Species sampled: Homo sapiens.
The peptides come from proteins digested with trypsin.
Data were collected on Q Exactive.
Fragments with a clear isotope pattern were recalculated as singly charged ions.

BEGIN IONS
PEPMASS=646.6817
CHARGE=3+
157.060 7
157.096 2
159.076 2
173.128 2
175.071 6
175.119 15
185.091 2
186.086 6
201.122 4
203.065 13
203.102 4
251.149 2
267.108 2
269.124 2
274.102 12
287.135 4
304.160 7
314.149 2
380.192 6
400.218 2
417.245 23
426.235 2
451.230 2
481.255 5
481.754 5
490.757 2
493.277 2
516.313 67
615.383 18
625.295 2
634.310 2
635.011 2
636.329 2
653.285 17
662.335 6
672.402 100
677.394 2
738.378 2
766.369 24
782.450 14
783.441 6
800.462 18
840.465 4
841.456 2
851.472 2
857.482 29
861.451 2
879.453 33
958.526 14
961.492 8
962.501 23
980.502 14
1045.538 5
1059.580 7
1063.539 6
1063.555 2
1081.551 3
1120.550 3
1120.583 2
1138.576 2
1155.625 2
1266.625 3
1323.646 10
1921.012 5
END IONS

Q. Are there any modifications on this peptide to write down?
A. No modifications to list.

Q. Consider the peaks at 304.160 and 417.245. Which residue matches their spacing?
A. Taking the difference yields 113.085, in agreement with leucine or isoleucine (L/I), residue mass 113.084.

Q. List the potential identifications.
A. SDALEHLLTTGQGVVLER, probability 99%

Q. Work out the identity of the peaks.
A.
m/z 672.402: y(6)
m/z 516.313: y(4)
m/z 879.453: b(8)
m/z 857.482: y(8)
m/z 766.369: b(7)
m/z 417.245: y(3)
m/z 962.501: b(9)-H2O
m/z 615.383: y(5)
m/z 800.462: y(7)
m/z 653.285: b(6)
m/z 175.119: y(1)
m/z 980.502: b(9)
m/z 782.450: y(7)-H2O
m/z 958.526: y(9)
m/z 203.065: b(2)
m/z 274.102: b(3)
m/z 1323.646: b(13)
m/z 1059.580: y(10)
m/z 304.160: y(2)
m/z 1063.539: b(10)-H2O
m/z 186.086: int GQ
m/z 175.071: a(2)
m/z 662.335: b(13)²⁺
m/z 380.192: int LEH
m/z 783.441: y(7)-NH3
m/z 481.754: b(9)-H2O²⁺
m/z 203.102: int TT
m/z 287.135: y(2)-NH3
m/z 840.465: y(8)-NH3
m/z 1266.625: b(12)
m/z 1081.551: b(10)
m/z 1120.550: b(11)-H2O
m/z 625.295: a(6)
m/z 267.108: int EH
m/z 159.076: int TG
m/z 451.230: int ALEH
m/z 157.096: int GV
m/z 251.149: int HL
m/z 861.451: b(8)-H2O
m/z 490.757: b(9)²⁺
m/z 738.378: a(7)
m/z 185.091: int TT-H2O
m/z 1138.576: b(11)
m/z 1155.625: y(11)-NH3
m/z 400.218: y(3)-NH3
m/z 493.277: int LEHL

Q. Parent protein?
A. NADH dehydrogenase [ubiquinone] 1 alpha subcomplex subunit 10, mitochondrial (NDUFA10, O95299), residues 144 to 161.

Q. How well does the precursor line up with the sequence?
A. The theoretical value, m/z 646.6812, yields a relative error of +0.8 ppm.